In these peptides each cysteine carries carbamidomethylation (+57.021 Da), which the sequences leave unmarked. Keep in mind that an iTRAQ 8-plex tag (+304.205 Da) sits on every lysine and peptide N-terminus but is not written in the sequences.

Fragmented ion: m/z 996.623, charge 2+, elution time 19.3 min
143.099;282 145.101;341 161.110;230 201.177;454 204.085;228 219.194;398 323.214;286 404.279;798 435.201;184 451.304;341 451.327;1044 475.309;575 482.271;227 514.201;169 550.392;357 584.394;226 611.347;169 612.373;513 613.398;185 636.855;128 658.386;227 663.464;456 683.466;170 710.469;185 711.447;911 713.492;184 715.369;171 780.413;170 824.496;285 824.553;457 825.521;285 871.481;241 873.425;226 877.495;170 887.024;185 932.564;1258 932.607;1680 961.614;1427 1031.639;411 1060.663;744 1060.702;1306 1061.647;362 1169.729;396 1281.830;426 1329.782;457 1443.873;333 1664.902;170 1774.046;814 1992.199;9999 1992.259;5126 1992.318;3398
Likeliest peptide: VAHVLHVPGDIVK
Confidence in the match: confident, 99%
Formula: C78[13C]14H154N24[15N]2O22; Calculated monoisotopic mass: 1991.2141 Da; Matched intensity: 19%; Bond coverage: 9 of 12; Neutral mass: 1991.231 Da
Matched peaks: [(932.564, "y6"), (451.327, "y1"), (711.447, "b4"), (404.279, "b1"), (1060.663, "b7"), (475.309, "b2"), (612.373, "b3"), (1329.782, "b10"), (663.464, "y3"), (1031.639, "y7"), (550.392, "y2")]

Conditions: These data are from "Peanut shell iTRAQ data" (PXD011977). Source organism: Arachis hypogaea. The sample: run type: fraction series; material: shell; extract: high-pH reversed-phase peptide fraction; itraq channels: mixed treatment conditions. Protein digestion was performed with trypsin. Analysis was carried out on TripleTOF 5600.